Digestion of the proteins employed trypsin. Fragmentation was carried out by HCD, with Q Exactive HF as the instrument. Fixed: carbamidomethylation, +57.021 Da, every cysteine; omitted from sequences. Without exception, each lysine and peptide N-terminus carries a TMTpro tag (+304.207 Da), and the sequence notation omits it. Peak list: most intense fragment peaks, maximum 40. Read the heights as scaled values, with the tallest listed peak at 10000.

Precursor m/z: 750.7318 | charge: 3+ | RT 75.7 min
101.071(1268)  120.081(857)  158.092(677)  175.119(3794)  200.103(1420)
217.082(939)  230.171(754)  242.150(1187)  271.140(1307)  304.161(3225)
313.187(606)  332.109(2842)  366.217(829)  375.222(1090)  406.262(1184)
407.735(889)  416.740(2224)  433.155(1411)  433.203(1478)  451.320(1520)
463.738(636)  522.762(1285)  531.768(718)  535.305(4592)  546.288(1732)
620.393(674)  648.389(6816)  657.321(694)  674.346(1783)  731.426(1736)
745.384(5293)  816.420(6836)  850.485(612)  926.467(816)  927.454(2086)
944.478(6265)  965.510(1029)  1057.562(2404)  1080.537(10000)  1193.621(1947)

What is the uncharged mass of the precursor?
A neutral mass of 2249.174 Da follows from (m/z − 1.00728) × 3.

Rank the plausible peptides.
TELTTDDLLQAAQIEER, high, 99%

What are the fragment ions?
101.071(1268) [Q immonium]  120.081(857) [n/a]  158.092(677) [y1-NH3]  175.119(3794) [y1]  200.103(1420) [QA internal]
217.082(939) [TD internal]  230.171(754) [n/a]  242.150(1187) [LQ internal]  271.140(1307) [QAA internal]  304.161(3225) [y2]
313.187(606) [LQA internal]  332.109(2842) [TDD internal]  366.217(829) [n/a]  375.222(1090) [n/a]  406.262(1184) [b1]
407.735(889) [n/a]  416.740(2224) [n/a]  433.155(1411) [TTDD internal]  433.203(1478) [y3]  451.320(1520) [n/a]
463.738(636) [y8-H2O^2+]  522.762(1285) [n/a]  531.768(718) [n/a]  535.305(4592) [b2]  546.288(1732) [y4]
620.393(674) [a3]  648.389(6816) [b3]  657.321(694) [y5-NH3]  674.346(1783) [y5]  731.426(1736) [b4-H2O]
745.384(5293) [y6]  816.420(6836) [y7]  850.485(612) [b5]  926.467(816) [y8-H2O]  927.454(2086) [y8-NH3]
944.478(6265) [y8]  965.510(1029) [b6]  1057.562(2404) [y9]  1080.537(10000) [b7]  1193.621(1947) [b8]